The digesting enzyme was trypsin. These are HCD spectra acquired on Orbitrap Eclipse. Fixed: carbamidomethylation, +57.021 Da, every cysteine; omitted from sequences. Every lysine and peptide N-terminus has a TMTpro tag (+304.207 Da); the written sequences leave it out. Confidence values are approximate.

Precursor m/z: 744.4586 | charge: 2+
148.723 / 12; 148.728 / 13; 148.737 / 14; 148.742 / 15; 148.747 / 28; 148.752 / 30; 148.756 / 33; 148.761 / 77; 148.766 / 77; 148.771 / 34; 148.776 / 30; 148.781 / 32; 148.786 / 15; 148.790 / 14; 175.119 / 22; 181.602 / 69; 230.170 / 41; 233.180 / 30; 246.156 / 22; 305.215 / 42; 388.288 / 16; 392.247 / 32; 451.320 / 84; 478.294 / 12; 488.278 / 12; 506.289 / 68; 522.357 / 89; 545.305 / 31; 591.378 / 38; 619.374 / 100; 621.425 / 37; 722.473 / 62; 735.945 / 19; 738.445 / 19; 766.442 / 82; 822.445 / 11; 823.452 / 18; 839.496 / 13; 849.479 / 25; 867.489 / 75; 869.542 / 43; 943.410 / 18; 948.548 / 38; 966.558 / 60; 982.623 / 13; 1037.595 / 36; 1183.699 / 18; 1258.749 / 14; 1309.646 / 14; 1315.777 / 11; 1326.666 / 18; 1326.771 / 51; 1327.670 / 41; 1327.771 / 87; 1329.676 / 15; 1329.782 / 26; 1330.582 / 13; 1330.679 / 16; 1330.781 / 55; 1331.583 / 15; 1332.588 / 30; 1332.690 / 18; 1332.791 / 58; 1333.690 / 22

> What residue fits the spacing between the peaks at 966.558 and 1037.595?
Delta = 71.037; match: alanine (A) (residue mass 71.037).

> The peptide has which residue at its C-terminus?
The residue is lysine (K).

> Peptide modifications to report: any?
No modifications to list.

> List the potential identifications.
#1 SNIFTVAK (0.99)

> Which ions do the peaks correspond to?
{"305.215": "tag ion", "392.247": "b1", "451.320": "y1", "478.294": "a2", "488.278": "b2-H2O", "506.289": "b2", "522.357": "y2", "591.378": "a3", "619.374": "b3", "621.425": "y3", "722.473": "y4", "735.945": "precursor-NH3++", "738.445": "a4", "766.442": "b4", "839.496": "a5", "849.479": "b5-H2O", "867.489": "b5", "869.542": "y5", "948.548": "b6-H2O", "966.558": "b6", "982.623": "y6", "1037.595": "b7"}

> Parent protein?
AP-1 complex subunit beta-1 (Ap1b1, O35643), residues 877 to 884.

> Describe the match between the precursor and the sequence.
Compared with the calculated m/z (744.4575), the error amounts to +1.5 ppm.